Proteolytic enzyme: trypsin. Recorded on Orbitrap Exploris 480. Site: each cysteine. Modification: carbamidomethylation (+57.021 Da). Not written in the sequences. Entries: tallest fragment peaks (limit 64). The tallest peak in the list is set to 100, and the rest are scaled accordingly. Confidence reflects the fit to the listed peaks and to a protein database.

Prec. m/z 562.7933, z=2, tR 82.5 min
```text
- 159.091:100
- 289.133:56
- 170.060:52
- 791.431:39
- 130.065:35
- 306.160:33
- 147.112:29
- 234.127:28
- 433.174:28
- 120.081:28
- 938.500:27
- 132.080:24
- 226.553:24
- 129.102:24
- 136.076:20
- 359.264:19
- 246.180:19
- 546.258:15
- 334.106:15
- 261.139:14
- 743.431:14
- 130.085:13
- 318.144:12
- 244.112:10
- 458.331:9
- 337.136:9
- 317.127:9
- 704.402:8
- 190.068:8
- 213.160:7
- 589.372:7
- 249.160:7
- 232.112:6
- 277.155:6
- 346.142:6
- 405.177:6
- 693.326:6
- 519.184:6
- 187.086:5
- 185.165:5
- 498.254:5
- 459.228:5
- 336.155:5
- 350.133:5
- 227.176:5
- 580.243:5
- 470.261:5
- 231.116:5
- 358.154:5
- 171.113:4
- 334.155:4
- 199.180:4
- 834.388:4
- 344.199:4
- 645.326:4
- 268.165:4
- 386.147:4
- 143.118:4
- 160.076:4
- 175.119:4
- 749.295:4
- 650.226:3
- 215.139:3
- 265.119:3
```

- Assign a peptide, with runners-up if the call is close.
  WFSDMVLVK
Assignment confidence: almost certain, 99%
Other contenders: none in contention

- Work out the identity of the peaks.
  147.112 [y1], 246.180 [y2], 359.264 [y3], 458.331 [y4], 589.372 [y5], 704.402 [y6], 791.431 [y7], 938.500 [y8], 334.155 [b2], 129.102 [y1-H2O], 130.085 [y1-NH3], 306.160 [a2], 334.106 [int. SDM], 344.199 [int. MVL], 346.142 [int. DMV], 350.133 [int. FSD], 433.174 [int. SDMV], 459.228 [int. DMVL], 120.081 [imm(F)], 159.091 [imm(W)]

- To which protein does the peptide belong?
  Uncharacterized protein (Ferpe_1924, H9UEN0), residues 162 to 170.

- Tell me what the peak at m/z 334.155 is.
  mz=334.155; ion=b2; description=the first 2 residues (WF), charge 1+

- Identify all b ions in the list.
  b2.

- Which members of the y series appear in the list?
  y1, y2, y3, y4, y5, y6, y7 and y8.